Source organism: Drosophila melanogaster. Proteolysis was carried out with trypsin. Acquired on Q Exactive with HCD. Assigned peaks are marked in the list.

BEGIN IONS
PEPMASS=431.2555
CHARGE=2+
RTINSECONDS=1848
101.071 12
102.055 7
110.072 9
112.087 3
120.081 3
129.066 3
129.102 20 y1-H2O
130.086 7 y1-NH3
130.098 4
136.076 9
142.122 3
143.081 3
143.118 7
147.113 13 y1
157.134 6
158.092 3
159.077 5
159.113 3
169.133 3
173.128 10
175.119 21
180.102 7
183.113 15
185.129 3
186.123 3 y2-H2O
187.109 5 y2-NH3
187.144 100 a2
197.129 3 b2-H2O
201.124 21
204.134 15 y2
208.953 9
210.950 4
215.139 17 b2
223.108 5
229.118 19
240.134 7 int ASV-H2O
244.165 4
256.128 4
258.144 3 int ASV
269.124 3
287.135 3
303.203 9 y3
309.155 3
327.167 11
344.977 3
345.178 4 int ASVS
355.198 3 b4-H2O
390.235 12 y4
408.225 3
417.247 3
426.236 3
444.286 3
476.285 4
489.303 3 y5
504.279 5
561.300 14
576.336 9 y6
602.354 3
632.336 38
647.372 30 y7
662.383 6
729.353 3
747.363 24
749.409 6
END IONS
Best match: TLASVSVGK (99%)
Modified residues: none
Error: -0.3 ppm
Matched intensity: 43%
Protein's organism: Drosophila melanogaster
Measured neutral mass: 860.496 Da